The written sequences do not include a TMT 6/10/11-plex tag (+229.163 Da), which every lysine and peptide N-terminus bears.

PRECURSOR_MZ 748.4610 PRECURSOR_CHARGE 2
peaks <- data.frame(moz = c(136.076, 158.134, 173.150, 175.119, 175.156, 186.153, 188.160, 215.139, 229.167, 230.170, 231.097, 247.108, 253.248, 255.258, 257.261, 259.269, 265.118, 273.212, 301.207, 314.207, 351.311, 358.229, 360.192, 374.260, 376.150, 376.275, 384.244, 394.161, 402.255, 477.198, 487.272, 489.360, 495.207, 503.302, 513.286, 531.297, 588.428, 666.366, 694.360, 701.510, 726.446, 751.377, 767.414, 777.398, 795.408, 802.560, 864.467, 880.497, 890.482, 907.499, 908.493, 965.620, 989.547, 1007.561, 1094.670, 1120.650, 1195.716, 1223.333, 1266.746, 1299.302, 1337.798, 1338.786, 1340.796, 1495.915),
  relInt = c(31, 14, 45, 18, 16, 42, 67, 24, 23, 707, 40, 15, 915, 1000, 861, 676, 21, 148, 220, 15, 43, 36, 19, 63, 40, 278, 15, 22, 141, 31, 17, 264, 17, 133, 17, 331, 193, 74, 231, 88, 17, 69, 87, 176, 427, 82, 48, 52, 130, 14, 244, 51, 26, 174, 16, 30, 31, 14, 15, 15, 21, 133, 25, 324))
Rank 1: ATEYTIVLK
Estimated probability: 0.99
Theoretical neutral mass: 1494.9063 Da
Bond coverage: 8 of 8
Precursor neutral mass: 1494.907 Da
Identified fragments: 376.275 [y1]; 489.360 [y2]; 588.428 [y3]; 701.510 [y4]; 802.560 [y5]; 965.620 [y6]; 1094.670 [y7]; 1195.716 [y8]; 301.207 [b1]; 402.255 [b2]; 531.297 [b3]; 694.360 [b4]; 795.408 [b5]; 908.493 [b6]; 1007.561 [b7]; 1120.650 [b8]; 384.244 [b2-H2O]; 513.286 [b3-H2O]; 777.398 [b5-H2O]; 890.482 [b6-H2O]; 989.547 [b7-H2O]; 273.212 [a1]; 374.260 [a2]; 503.302 [a3]; 666.366 [a4]; 767.414 [a5]; 880.497 [a6]; 1495.915 [precursor]; 314.207 [TIV internal]; 376.150 [TEY-H2O internal]; 394.161 [TEY internal]; 495.207 [TEYT internal]; 136.076 [Y immonium]; 230.170 [whole tag]

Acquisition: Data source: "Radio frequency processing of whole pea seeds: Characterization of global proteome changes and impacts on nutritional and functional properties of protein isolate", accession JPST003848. Sample species: Lathyrus oleraceus subsp. oleraceus. Sample details: material: seed protein isolate. Proteins were proteolysed with trypsin. The peptides were measured on Q Exactive.